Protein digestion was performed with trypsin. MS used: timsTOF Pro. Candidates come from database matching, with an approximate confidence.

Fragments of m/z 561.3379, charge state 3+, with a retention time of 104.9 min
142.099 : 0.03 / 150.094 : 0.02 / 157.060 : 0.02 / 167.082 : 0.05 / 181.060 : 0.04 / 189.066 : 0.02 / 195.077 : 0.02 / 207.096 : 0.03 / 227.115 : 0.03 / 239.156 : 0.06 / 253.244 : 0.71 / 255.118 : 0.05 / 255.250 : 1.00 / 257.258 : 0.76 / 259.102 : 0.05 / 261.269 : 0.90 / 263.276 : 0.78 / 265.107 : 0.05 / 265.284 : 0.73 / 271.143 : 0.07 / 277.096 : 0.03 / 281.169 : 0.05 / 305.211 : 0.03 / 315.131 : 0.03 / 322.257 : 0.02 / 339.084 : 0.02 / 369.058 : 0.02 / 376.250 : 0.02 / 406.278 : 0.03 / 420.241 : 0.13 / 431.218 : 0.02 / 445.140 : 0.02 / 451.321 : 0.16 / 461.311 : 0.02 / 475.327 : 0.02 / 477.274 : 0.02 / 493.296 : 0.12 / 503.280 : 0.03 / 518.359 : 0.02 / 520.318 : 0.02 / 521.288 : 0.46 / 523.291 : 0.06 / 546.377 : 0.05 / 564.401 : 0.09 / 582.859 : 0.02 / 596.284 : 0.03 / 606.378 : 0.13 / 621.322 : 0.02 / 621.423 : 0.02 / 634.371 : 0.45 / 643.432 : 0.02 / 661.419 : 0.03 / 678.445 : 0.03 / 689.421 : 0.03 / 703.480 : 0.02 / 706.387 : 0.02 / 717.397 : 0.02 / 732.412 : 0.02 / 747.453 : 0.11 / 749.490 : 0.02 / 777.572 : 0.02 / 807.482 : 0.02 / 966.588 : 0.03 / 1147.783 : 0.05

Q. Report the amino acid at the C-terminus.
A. Lysine, K.

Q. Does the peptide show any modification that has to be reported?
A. Yes, report a TMTpro tag on the N-terminus and a TMTpro tag on K9.

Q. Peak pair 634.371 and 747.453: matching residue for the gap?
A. gap=113.082; residue=leucine or isoleucine (L/I); residue mass=113.084

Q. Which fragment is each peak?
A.
- y(1), 451.321
- y(2), 564.401
- y(3), 678.445
- y(4), 807.482
- b(1), 420.241
- b(2), 521.288
- b(3), 634.371
- b(4), 747.453
- y(3)-17, 661.419
- b(2)-18, 503.280
- a(2), 493.296
- a(3), 606.378
- whole tag, 305.211

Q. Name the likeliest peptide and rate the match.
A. [TMTpro]-DTILQENLK[TMTpro], 0.99

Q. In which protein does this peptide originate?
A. Guanine nucleotide binding protein, alpha 12 (Gna12, A0A8C2LIK0), residues 366 to 374; number of other genes with the same peptide: 1.

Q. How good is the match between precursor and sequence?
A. The theoretical value, m/z 561.3375, yields a relative error of +0.7 ppm.

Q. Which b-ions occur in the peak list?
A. b1, b2, b3 and b4.